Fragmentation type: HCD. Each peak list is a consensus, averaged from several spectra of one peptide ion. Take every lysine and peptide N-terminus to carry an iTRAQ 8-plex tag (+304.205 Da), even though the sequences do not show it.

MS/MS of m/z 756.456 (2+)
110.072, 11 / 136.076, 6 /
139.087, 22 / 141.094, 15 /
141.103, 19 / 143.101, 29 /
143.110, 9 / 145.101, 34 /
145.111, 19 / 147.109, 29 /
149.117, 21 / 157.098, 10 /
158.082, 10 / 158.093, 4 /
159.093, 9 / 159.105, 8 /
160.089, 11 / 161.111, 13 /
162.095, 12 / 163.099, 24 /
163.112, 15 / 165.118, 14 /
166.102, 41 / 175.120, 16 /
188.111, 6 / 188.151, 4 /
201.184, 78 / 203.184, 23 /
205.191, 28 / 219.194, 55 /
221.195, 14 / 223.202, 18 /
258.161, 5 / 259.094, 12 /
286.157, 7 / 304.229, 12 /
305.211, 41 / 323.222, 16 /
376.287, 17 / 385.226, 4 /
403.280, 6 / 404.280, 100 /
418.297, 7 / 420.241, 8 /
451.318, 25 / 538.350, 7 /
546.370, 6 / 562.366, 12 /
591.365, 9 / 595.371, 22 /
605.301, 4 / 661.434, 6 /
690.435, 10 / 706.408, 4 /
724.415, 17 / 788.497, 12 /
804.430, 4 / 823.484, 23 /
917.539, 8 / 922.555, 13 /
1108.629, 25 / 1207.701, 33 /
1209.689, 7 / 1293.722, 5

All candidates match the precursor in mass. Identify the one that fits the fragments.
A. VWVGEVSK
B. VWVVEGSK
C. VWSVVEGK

It's B: VWVVEGSK.

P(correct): 0.99
Assignments: b1 (404.28), intact tag (305.21), y7 (1108.63), y1 (451.32), y5 (823.48), y3 (595.37), y4 (724.42), a1 (376.29), y6 (922.56), b4 (788.50), a2 (562.37), immonium W (159.09), b5 (917.54), y2 (538.35), a3 (661.43), internal WVV (385.23), y4-H2O (706.41)